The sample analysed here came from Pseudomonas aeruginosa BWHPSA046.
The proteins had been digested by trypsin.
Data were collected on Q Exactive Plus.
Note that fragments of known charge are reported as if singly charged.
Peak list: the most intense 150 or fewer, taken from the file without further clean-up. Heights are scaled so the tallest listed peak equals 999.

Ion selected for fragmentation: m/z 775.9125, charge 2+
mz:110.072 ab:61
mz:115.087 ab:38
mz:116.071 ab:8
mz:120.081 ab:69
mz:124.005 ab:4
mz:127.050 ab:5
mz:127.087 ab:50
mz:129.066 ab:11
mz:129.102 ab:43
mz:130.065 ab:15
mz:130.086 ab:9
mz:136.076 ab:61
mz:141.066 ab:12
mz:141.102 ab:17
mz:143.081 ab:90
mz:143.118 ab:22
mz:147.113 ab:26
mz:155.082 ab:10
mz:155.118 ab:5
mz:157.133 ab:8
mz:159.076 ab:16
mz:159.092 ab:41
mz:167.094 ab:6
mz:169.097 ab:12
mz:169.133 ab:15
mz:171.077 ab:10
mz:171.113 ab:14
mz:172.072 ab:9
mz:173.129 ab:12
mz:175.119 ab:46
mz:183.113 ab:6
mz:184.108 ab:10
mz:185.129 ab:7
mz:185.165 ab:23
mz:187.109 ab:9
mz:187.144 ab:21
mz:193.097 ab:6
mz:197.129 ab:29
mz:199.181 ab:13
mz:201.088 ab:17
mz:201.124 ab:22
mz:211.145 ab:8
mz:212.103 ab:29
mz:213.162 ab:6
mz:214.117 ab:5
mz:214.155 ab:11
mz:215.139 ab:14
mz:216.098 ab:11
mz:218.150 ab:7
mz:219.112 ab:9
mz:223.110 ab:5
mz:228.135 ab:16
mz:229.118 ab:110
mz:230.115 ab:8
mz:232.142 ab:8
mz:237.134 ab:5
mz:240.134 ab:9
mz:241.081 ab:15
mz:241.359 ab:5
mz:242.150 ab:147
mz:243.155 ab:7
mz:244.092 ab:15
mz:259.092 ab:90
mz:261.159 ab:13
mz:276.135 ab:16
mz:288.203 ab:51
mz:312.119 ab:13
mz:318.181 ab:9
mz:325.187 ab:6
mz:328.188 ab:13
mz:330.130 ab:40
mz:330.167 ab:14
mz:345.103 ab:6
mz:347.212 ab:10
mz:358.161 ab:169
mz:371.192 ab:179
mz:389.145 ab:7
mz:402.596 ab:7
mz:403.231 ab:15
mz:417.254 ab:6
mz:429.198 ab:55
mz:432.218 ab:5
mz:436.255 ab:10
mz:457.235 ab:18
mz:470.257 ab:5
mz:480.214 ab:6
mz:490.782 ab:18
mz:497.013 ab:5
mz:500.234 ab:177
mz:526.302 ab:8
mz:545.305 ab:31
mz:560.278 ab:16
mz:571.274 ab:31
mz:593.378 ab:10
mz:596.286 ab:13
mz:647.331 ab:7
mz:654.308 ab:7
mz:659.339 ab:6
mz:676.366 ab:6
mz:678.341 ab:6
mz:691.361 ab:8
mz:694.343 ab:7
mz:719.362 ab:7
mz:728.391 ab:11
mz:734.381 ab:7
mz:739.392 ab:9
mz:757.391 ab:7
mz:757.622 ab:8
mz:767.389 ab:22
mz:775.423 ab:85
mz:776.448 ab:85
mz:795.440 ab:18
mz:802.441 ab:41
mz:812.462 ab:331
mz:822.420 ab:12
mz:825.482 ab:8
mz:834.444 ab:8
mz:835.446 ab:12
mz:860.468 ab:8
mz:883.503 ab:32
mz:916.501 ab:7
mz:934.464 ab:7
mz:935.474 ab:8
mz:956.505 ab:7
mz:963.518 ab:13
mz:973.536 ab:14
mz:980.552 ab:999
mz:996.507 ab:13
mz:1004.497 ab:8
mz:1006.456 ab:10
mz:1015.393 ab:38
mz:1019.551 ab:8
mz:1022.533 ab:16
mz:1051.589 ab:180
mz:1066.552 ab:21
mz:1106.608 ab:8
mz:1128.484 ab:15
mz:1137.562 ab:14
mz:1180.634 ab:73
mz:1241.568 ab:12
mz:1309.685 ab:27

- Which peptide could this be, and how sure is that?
  [+43.0058]-VVEEAPAPGLGAELR
Estimated probability: 90%

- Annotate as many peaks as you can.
  175.12 = y1+, 288.20 = y2+, 545.31 = y5+, 812.46 = y8+, 883.50 = y9+, 980.55 = y10+, 490.78 = y10++, 1051.59 = y11+, 526.30 = y11++, 1180.63 = y12+, 1309.69 = y13+, 143.08 = b1+, 242.15 = b2+, 371.19 = b3+, 500.23 = b4+, 571.27 = b5+, 795.44 = y8-NH3+, 963.52 = y10-NH3+, 115.09 = a1+, 214.16 = a2+, 127.09 = internal-PG-CO, 129.07 = internal-GA, 141.10 = internal-AP-CO, 143.12 = internal-GL-CO, 155.08 = internal-PG, 169.10 = internal-AP, 171.11 = internal-GL, 201.09 = internal-EA, 201.12 = internal-VE-CO, 228.14 = internal-GLG, 229.12 = internal-VE, 240.13 = internal-APA, 241.08 = internal-EE-H2O, 259.09 = internal-EE, 312.12 = internal-EEA-H2O, 325.19 = internal-PGLG, 330.13 = internal-EEA, 358.16 = internal-VEE, 429.20 = internal-VEEA, 436.26 = internal-PAPGL, 243.16 = b2+ 13C

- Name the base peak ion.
  The identity of the m/z 980.552 peak is y10+: the last 10 residues (PAPGLGAELR), charge 1+.

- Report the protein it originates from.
  Biotin carboxylase (F7R07_16550, A0A643I4R2), residues 244 to 258 (not unique: other genes encoding it, 7).

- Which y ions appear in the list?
  y1, y2, y5, y8, y9, y10, y11, y12 and y13.